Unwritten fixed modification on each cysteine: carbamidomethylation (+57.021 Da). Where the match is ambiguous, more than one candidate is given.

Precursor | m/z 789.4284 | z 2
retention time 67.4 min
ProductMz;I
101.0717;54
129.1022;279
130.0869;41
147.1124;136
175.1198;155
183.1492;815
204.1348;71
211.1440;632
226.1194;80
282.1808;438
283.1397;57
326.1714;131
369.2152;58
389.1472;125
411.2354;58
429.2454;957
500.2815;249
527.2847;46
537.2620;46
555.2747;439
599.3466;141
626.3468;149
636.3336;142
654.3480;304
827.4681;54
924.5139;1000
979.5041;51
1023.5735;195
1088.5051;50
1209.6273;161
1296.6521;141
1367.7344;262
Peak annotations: 924.5139 -> y9, 429.2454 -> y4, 183.1492 -> a2, 211.1440 -> b2, 555.2747 -> b6, 282.1808 -> b3, 654.3480 -> b7, 129.1022 -> y1-H2O, 1367.7344 -> y14, 500.2815 -> y5, 1023.5735 -> y10, 1209.6273 -> y12, 626.3468 -> a7, 636.3336 -> b7-H2O, 599.3466 -> y6, 147.1124 -> y1, 326.1714 -> internal EVP, 226.1194 -> internal PQ, 204.1348 -> y2, 369.2152 -> b4, 411.2354 -> y4-H2O, 283.1397 -> internal PQG, 827.4681 -> y8, 101.0717 -> imm Q, 979.5041 -> b10, 537.2620 -> b6-H2O, 527.2847 -> a6, 130.0869 -> y1-NH3
Best candidate: PLASGEVPLDVAPQGK, almost certain, 99%
Mods: none
Formula: C70H116N18O23
Calculated monoisotopic mass: 1576.8461 Da
Precursor error: -2.4 ppm
Share of listed intensity explained: 94%
Cleavages seen: 11 of 15
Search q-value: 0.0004
Species: Escherichia coli
Observed mass: 1576.842 Da

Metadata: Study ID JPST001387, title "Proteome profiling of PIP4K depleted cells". Organism(s): Homo sapiens. Conditions of this sample: strain: U2OS; material: cells. Digest: trypsin. Measured on Q Exactive.